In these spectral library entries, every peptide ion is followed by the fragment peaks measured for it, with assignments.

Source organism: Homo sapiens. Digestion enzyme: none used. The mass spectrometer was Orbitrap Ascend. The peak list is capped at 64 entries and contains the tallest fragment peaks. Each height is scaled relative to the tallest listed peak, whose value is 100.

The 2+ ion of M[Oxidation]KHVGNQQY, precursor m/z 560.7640
110.071 : 5 <imm. H>
129.102 : 27
135.034 : 9
136.076 : 14 <imm. Y>
182.082 : 13 <y1>
200.140 : 7
231.125 : 7
276.138 : 8 <b2>
292.130 : 13 <y2-H2O>
293.114 : 22 <y2-NH3>
310.140 : 10 <y2>
357.174 : 7
360.179 : 6
374.201 : 6
389.170 : 7
395.188 : 8 <b3-H2O>
397.685 : 13 <b7-NH3++>
404.144 : 6
406.200 : 17 <b7++>
412.690 : 7
421.202 : 8
428.190 : 7 <internal GNQQ>
429.715 : 13
438.230 : 14
445.173 : 6
452.707 : 12
453.701 : 5
478.289 : 15
479.229 : 22
485.229 : 25
485.720 : 6
490.204 : 6
494.233 : 100
496.781 : 8
512.266 : 22 <b4>
519.799 : 6
520.253 : 7
523.256 : 6
529.744 : 7
543.737 : 12
551.773 : 6
569.288 : 11 <b5>
596.367 : 6
635.159 : 6
683.331 : 16 <b6>
686.434 : 7
709.697 : 5
747.391 : 12 <b7-CH4SO>
790.898 : 6
794.359 : 9 <b7-NH3>
811.391 : 26 <b7>
827.474 : 9
828.415 : 76
855.440 : 6
864.462 : 9
905.391 : 20
911.455 : 12 <a8>
922.416 : 42 <b8-NH3>
922.447 : 12
939.446 : 93 <b8>
951.440 : 17
1056.524 : 33
1103.487 : 56
1121.584 : 72
Certainty: 99%

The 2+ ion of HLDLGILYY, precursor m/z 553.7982
110.071 : 4 <imm. H>
119.049 : 5
120.081 : 4
123.044 : 1
129.102 : 1
136.076 : 85 <imm. Y>
147.044 : 2
165.055 : 13
173.129 : 3
182.081 : 21 <y1>
219.134 : 2
223.156 : 3 <a2>
233.150 : 2
233.165 : 5
249.160 : 9 <internal LY-CO>
251.150 : 7 <b2>
261.160 : 1
277.155 : 3 <internal LY>
299.139 : 1
319.213 : 1
328.118 : 2
345.145 : 28 <y2>
348.167 : 4 <b3-H2O>
366.177 : 4 <b3>
399.224 : 2 <internal LDLG>
451.267 : 1 <a4>
474.204 : 1
479.262 : 4 <b4>
488.778 : 1
508.288 : 1 <a5>
512.309 : 3
534.340 : 3
536.283 : 21 <b5>
545.314 : 1
587.285 : 1
592.345 : 2
599.352 : 2
604.346 : 2
621.372 : 15 <a6>
631.356 : 4 <b6-H2O>
649.367 : 81 <b6>
715.433 : 1
717.431 : 2
734.457 : 16 <a7>
742.426 : 2
744.440 : 4 <b7-H2O>
762.453 : 100 <b7>
812.431 : 8
846.476 : 5
847.497 : 3
875.496 : 4
881.505 : 1
889.496 : 2
897.523 : 7 <a8>
907.505 : 3 <b8-H2O>
925.515 : 24 <b8>
959.559 : 1
Certainty: 99%

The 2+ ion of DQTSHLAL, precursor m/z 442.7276
110.072 : 22 <imm. H>
120.081 : 41
129.066 : 8
129.102 : 31
132.102 : 42 <y1>
133.061 : 26
136.076 : 24
157.097 : 15
159.113 : 9
165.055 : 11
166.087 : 20
173.129 : 10
182.081 : 19
185.092 : 10
201.124 : 9
203.139 : 23 <y2>
205.071 : 9
221.085 : 41
225.099 : 18
226.082 : 15 <b2-H2O>
227.067 : 21 <b2-NH3>
231.098 : 11
231.172 : 9
244.093 : 29 <b2>
250.119 : 17
251.150 : 18
272.135 : 13
275.686 : 9
289.684 : 11
308.137 : 13 <internal TSH-H2O>
315.178 : 20
326.146 : 51 <internal TSH>
327.638 : 15
338.182 : 13 <internal SHL>
363.174 : 23
371.204 : 11
386.255 : 11
399.203 : 24
411.236 : 17
414.246 : 37
439.230 : 28 <internal TSHL>
453.284 : 12 <y4>
510.269 : 36
540.315 : 14 <y5>
550.263 : 9
551.222 : 18 <b5-H2O>
567.234 : 16
569.233 : 17 <b5>
577.358 : 19
578.359 : 48
621.304 : 12
636.256 : 11
638.308 : 19
641.363 : 33 <y6>
648.292 : 26
654.264 : 13
664.413 : 9
676.304 : 17
682.320 : 29 <b6>
700.344 : 12
735.339 : 19 <b7-H2O>
753.348 : 24 <b7>
782.452 : 15
883.577 : 100
Certainty: 90%
Other possibilities: ENTSHLLA 5%

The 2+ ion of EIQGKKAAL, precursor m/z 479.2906
129.066 : 2
129.102 : 7
132.102 : 3 <y1>
145.097 : 2
170.118 : 1
173.129 : 2
186.124 : 2
197.129 : 17
203.139 : 4 <y2>
215.139 : 37 <a2>
225.124 : 4 <b2-H2O>
242.150 : 1
243.134 : 3 <b2>
283.674 : 1
284.165 : 2
292.679 : 2
296.172 : 1
314.219 : 1 <internal GKK>
349.222 : 12
353.182 : 6 <b3-H2O>
371.193 : 1 <b3>
385.256 : 2 <internal GKKA>
396.224 : 1
398.234 : 1
402.271 : 7 <y4>
422.262 : 2
442.276 : 1 <internal QGKK>
456.294 : 8
461.282 : 1
495.305 : 1
496.288 : 3
513.312 : 2
530.368 : 3 <y5>
566.340 : 1
567.326 : 6
569.379 : 3
583.332 : 3
584.344 : 5
585.337 : 2
587.388 : 24 <y6>
592.332 : 1
666.396 : 1 <b6-H2O>
680.408 : 3
683.405 : 3
697.437 : 7
698.421 : 41 <y7-NH3>
700.360 : 1
715.447 : 25 <y7>
719.407 : 5
737.432 : 6 <b7-H2O>
755.442 : 3 <b7>
763.449 : 2
780.473 : 8
784.452 : 4
808.465 : 11 <b8-H2O>
826.481 : 15 <b8>
827.473 : 1
828.535 : 12 <y8>
844.485 : 9
893.558 : 5
913.545 : 3
922.539 : 7
939.563 : 100
957.574 : 83 <p>
Certainty: 99%